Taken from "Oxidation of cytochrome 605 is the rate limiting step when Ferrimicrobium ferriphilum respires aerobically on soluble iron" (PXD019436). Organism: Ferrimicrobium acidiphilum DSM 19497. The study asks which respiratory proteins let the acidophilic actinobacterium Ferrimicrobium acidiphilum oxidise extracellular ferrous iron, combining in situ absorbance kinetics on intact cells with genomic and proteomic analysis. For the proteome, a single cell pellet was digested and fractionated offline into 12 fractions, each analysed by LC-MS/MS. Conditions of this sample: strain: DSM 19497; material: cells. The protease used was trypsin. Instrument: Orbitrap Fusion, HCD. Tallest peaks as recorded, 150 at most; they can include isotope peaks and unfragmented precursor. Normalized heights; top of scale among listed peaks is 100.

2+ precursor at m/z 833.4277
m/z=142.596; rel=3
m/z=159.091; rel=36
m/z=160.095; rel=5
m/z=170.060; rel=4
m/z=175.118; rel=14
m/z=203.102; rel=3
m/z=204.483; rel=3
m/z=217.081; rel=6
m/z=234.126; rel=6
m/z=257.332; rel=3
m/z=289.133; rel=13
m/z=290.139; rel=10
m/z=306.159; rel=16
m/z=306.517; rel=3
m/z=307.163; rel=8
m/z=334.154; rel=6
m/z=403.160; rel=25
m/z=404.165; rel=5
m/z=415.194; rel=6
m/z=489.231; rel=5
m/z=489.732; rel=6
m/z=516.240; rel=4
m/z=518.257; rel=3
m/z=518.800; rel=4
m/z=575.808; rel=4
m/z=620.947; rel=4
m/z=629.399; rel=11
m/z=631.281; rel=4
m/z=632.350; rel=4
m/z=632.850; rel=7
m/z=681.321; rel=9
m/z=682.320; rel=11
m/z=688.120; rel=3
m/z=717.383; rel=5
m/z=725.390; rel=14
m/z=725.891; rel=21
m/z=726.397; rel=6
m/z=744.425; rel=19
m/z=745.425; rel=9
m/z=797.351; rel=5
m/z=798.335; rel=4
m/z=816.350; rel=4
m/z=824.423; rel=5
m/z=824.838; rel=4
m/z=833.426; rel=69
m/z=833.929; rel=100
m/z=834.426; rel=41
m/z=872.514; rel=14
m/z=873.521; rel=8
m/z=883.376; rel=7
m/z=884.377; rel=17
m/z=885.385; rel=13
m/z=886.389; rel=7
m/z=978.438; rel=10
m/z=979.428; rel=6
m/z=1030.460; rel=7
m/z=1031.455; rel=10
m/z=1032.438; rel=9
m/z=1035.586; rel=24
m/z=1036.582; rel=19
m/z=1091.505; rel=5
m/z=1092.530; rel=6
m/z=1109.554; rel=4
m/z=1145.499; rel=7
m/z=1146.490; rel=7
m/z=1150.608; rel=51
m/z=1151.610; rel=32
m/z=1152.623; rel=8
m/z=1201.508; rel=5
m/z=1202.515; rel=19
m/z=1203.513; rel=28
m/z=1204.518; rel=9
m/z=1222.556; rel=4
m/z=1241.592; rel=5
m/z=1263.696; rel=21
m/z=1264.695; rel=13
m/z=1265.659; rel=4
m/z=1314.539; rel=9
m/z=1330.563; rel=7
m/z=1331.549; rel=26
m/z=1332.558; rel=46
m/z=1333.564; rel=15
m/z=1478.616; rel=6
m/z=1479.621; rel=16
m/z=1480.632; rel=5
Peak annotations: [(175.118, "y1 +R"), (629.399, "y5"), (744.425, "y6 +D"), (872.514, "y7 +K"), (1035.586, "y8 +Y"), (1150.608, "y9 +D"), (575.808, "y9^2+"), (1263.696, "y10 +I"), (632.350, "y10^2+"), (725.390, "y11^2+ +W"), (217.081, "b2 +SE"), (403.160, "b3 +W"), (516.240, "b4 +I"), (631.281, "b5 +D"), (681.321, "b11-17^2+"), (824.423, "prec-18^2+"), (833.426, "prec^2+"), (415.194, "int WID"), (159.091, "imm W"), (160.095, "imm W M+1"), (404.165, "b3 M+1"), (725.891, "y11^2+ M+1"), (726.397, "y11^2+ M+2"), (745.425, "y6 M+1"), (833.929, "prec^2+ M+1"), (834.426, "prec^2+ M+2"), (873.521, "y7 M+1"), (1036.582, "y8 M+1"), (1151.610, "y9 M+1"), (1152.623, "y9 M+2"), (1264.695, "y10 M+1")]
Potential peptides: {"SEWIDYKDVELLR": 0.99}
Modified residues: none | Theoretical neutral mass: 1664.8410 Da | Matched intensity: 57% | Bond coverage: 8 of 12 | From protein: Small ribosomal subunit protein bS18 (rpsR, A0A0D8FV83) | Taxon: Ferrimicrobium acidiphilum | Precursor neutral mass: 1664.841 Da | Order not shown by the fragments: S1-E2, V9-L12